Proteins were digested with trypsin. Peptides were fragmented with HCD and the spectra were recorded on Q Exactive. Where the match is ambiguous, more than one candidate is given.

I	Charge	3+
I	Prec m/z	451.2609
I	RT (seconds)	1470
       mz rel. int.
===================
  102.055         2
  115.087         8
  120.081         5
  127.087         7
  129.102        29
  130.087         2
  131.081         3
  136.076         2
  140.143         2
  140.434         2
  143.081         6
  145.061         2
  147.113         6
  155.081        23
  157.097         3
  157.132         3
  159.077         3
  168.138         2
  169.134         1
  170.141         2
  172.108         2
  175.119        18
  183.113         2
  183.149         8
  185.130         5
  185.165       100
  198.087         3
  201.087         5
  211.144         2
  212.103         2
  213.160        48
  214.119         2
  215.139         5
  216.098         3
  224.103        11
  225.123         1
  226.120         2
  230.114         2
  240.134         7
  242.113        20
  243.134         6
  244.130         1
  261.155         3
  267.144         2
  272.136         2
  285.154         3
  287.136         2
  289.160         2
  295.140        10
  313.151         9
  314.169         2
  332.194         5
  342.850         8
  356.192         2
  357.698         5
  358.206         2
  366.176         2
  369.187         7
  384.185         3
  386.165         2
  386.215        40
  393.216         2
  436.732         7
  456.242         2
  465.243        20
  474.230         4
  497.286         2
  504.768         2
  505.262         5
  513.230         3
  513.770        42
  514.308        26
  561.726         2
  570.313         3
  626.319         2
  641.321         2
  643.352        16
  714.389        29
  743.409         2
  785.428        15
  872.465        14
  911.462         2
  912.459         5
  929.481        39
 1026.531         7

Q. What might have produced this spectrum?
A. IVLPGSAAEKPNR, 0.99

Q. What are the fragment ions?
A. 102.06 -> imm(E), 115.09 -> internal AA-CO, 127.09 -> internal PG-CO, 131.08 -> internal SA-CO, 143.08 -> internal AA, 145.06 -> internal GS, 155.08 -> internal PG, 159.08 -> internal SA, 175.12 -> y1, 183.15 -> internal LP-CO, 185.17 -> a2, 198.09 -> internal GSA-H2O, 201.09 -> internal AE, 211.14 -> internal LP, 212.10 -> internal PN, 213.16 -> b2, 216.10 -> internal GSA, 224.10 -> internal PGS-H2O, 230.11 -> internal SAA, 242.11 -> internal PGS, 272.14 -> y2-NH3, 287.14 -> internal GSAA, 289.16 -> y2, 313.15 -> internal PGSA, 342.85 -> y10^3, 357.70 -> y6^2, 369.19 -> y3-NH3, 384.19 -> internal PGSAA, 386.22 -> y3, 393.22 -> y7^2, 436.73 -> y8^2, 456.24 -> y9-H2O^2, 465.24 -> y9^2, 497.29 -> y4-NH3, 504.77 -> y10-H2O^2, 505.26 -> y10-NH3^2, 513.23 -> internal PGSAAE, 513.77 -> y10^2, 514.31 -> y4, 570.31 -> y11^2, 626.32 -> y5-NH3, 643.35 -> y5, 714.39 -> y6, 785.43 -> y7, 872.47 -> y8, 911.46 -> y9-H2O, 912.46 -> y9-NH3, 929.48 -> y9, 1026.53 -> y10